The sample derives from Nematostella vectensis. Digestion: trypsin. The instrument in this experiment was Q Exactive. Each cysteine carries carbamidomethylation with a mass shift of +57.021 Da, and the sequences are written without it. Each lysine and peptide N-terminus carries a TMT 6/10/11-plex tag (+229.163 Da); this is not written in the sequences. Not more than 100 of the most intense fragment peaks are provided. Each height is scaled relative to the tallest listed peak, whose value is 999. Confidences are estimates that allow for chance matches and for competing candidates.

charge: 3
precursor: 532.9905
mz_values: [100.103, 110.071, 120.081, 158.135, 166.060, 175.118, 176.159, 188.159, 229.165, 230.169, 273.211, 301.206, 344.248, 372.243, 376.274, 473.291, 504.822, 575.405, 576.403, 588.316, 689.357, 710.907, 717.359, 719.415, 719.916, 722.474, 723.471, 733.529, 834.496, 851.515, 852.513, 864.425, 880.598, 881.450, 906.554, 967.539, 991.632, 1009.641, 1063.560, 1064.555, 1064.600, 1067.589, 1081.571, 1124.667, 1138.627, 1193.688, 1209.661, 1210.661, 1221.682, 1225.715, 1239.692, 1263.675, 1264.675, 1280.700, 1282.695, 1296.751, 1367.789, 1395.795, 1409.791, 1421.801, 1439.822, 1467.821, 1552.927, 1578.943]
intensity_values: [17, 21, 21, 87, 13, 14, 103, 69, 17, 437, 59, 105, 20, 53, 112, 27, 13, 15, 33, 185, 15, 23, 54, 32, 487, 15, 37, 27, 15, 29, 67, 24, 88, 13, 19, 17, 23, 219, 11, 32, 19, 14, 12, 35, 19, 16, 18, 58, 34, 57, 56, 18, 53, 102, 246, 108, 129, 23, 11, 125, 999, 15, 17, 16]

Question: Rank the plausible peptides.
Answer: AATDEFKK
Match probability: 0.99

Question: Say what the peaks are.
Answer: imm F at 120.081; tag ion at 230.169; a1 at 273.211; b1 at 301.206; a2 at 344.248; b2 at 372.243; y1 at 376.274; b3 at 473.291; b4 at 588.316; b5 at 717.359; y2 at 733.529; b6 at 864.425; y3 at 880.598; y4-H2O at 991.632; y4 at 1009.641; y5 at 1124.667; a7 at 1193.688; b7 at 1221.682; y6 at 1225.715; y7 at 1296.751

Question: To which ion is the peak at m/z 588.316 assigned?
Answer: m/z 588.316 is labelled b4, which refers to the first 4 residues (AATD), charge 1+.

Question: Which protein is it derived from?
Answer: WGR domain-containing protein (NEMVEDRAFT_v1g248572, A7T240), residues 147 to 154.